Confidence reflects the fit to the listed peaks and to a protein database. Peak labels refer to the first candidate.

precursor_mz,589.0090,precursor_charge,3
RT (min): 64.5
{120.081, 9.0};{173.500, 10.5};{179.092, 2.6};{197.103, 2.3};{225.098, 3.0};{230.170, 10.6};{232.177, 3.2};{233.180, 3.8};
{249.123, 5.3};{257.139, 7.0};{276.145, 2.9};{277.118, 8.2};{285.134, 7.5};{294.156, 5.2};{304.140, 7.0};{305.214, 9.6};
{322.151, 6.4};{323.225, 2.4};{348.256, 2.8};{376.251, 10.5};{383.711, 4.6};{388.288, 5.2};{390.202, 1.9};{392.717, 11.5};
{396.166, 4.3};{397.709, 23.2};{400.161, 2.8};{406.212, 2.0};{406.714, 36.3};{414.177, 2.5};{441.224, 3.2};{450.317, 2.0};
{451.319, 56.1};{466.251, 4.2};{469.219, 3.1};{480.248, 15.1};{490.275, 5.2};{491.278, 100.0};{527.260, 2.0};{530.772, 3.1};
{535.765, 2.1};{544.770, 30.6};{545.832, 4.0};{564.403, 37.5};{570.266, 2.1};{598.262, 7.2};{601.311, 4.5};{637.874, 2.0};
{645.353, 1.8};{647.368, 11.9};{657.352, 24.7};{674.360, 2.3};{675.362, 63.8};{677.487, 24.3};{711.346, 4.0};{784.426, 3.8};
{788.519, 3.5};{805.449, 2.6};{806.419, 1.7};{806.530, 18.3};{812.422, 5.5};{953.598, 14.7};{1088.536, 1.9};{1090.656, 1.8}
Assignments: 451.319 (y(1)), 564.403 (y(2)), 677.487 (y(3)), 806.530 (y(4)), 953.598 (y(5)), 1090.656 (y(6)), 545.832 (y(6)^2), 637.874 (y(8)^2), 376.251 (b(1)), 491.278 (b(2)), 675.362 (b(4)), 812.422 (b(5)), 406.714 (b(5)^2), 480.248 (b(6)^2), 1088.536 (b(7)), 544.770 (b(7)^2), 601.311 (b(8)^2), 788.519 (y(4)-H2O), 657.352 (b(4)-H2O), 397.709 (b(5)-H2O^2), 535.765 (b(7)-H2O^2), 348.256 (a(1)), 647.368 (a(4)), 784.426 (a(5)), 197.103 (internal-SH-CO), 225.098 (internal-SH), 249.123 (internal-FE-CO), 257.139 (internal-HF-CO), 277.118 (internal-FE), 285.134 (internal-HF), 304.140 (internal-PSH-H2O), 322.151 (internal-PSH), 390.202 (internal-FEL), 396.166 (internal-HFE-H2O), 414.177 (internal-HFE), 469.219 (internal-PSHF), 527.260 (internal-HFEL), 598.262 (internal-PSHFE), 711.346 (internal-PSHFEL), 120.081 (Imm-F), 305.214 (tag ion)
Suggested sequence: [TMTpro]-ADPSHFELLK[TMTpro]
Match confidence: 0.99
Alternatives: none in contention
Theoretical neutral mass: 1764.0067 Da
Cleavages seen: 8 of 9
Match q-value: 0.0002
Protein match: Ribosomal protein S6 kinase alpha-1 (Rps6ka1, Q63531)
Location: 57-66
Neutral mass: 1764.005 Da

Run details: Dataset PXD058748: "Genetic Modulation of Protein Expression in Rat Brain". Source organism: Rattus norvegicus. Recorded for this sample: material: whole brain. Protease for the digest: trypsin. MS/MS on Orbitrap Fusion, fragmentation by HCD.